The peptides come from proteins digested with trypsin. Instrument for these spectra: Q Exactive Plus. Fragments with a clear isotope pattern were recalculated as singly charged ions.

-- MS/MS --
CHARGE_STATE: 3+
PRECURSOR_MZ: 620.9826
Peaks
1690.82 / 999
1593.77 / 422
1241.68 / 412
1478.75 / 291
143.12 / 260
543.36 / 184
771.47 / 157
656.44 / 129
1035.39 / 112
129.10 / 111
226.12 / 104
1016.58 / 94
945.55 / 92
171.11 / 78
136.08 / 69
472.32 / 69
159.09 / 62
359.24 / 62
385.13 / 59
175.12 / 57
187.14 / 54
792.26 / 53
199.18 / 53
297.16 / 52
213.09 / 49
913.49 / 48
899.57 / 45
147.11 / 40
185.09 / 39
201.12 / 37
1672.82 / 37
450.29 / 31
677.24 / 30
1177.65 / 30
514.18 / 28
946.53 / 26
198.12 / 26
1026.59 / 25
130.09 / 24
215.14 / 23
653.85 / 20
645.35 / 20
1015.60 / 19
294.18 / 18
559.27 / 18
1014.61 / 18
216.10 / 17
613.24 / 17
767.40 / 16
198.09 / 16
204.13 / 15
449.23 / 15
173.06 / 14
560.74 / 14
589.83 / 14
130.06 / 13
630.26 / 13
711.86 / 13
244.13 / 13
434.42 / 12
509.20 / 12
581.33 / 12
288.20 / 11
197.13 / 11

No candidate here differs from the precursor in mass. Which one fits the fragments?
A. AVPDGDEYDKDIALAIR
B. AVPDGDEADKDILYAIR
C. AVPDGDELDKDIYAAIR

The answer is A. Matched b and y ions: 15 for A, 9 for B and 9 for C.

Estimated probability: 99%
Assignments:
y15 1690.82
y14 1593.77
y13 1478.75
a2 143.12
y5 543.36
y7 771.47
y6 656.44
b2 171.11
imm Y 136.08
y4 472.32
y3 359.24
int(PDGD) 385.13
y1 175.12
int(PD) 213.09
y8 899.57
int(PD-CO) 185.09
y15-H2O 1672.82
y8 2+ 450.29
int(PDGDEY) 677.24
y10 1177.65
int(PDGDE) 514.18
y11 2+ 653.85
int(DG) 173.06
int(DK) 244.13
y2 288.20
int(VP) 197.13